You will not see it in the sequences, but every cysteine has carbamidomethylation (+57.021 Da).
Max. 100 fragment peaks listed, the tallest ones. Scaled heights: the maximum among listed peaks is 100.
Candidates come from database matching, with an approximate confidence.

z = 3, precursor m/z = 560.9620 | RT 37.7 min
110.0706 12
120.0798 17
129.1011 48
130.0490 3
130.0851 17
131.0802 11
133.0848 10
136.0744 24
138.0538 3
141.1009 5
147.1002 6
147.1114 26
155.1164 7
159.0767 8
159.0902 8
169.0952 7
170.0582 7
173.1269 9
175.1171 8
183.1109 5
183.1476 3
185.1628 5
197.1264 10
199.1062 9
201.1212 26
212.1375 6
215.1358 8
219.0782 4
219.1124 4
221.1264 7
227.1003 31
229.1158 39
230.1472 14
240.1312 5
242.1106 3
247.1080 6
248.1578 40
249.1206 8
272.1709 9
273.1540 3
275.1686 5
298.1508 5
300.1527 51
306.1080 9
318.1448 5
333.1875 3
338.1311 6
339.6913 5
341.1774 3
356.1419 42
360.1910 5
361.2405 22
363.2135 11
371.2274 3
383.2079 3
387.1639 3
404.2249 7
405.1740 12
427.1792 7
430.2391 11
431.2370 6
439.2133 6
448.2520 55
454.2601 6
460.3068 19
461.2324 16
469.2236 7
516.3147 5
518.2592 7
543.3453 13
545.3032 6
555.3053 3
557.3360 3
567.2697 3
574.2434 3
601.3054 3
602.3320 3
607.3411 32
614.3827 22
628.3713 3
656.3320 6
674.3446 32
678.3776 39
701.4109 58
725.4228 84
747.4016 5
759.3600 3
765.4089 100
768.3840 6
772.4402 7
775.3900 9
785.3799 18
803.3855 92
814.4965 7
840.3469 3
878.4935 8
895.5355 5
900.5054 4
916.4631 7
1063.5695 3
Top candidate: KTFAPEEISAM[Oxidation]VLTK
Probability: 0.99
Modified residues: oxidation on M11; Error: -9.6 ppm; Backbone bonds with an ion: 13 of 14; From protein: Endoplasmic reticulum chaperone BiP (HSPA5, P11021); Protein positions: 138-152; Protein's organism: Homo sapiens; Measured neutral mass: 1679.864 Da; Residues whose order the peaks leave open: F3-A4
Interpreted peaks:
ion	m/z
y1	147.11
y2	248.16
y3	361.24
y4	460.31
y5	607.34
y6	678.38
y6²⁺	339.69
y7	765.41
y7²⁺	383.21
y8	878.49
y14³⁺	518.26
b2	230.15
b4	448.25
b5	545.30
b5²⁺	273.15
b6	674.34
b7	803.39
b8	916.46
y1-H2O	129.10
y1-NH3	130.09
y5-CH4SO	543.35
y6-CH4SO	614.38
y7-CH4SO	701.41
y7-H2O	747.40
y8-CH4SO	814.50
y8-NH3²⁺	431.24
y14-NH3²⁺	768.38
b2-H2O	212.14
b3-NH3	360.19
b4-H2O	430.24
b6-H2O	656.33
b7-H2O	785.38
a7	775.39
int. AP-CO	141.10
int. AP	169.10
int. IS-CO	173.13
int. IS-H2O	183.11
int. LT-H2O	197.13
int. PE-CO	199.11
int. IS	201.12
int. LT	215.14
int. AM[Oxidation]	219.08
int. FA	219.11
int. TF-CO	221.13
int. PE	227.10
int. M[Oxidation]V	247.11
int. TF	249.12
int. SAM[Oxidation]	306.11
int. AM[Oxidation]V	318.14
int. PEE-H2O	338.13
int. PEE	356.14
int. SAM[Oxidation]V	405.17
int. APEE	427.18
int. PEEI	469.22
immonium F	120.08

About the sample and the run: Organism of origin: Homo sapiens. Fragmentation: HCD.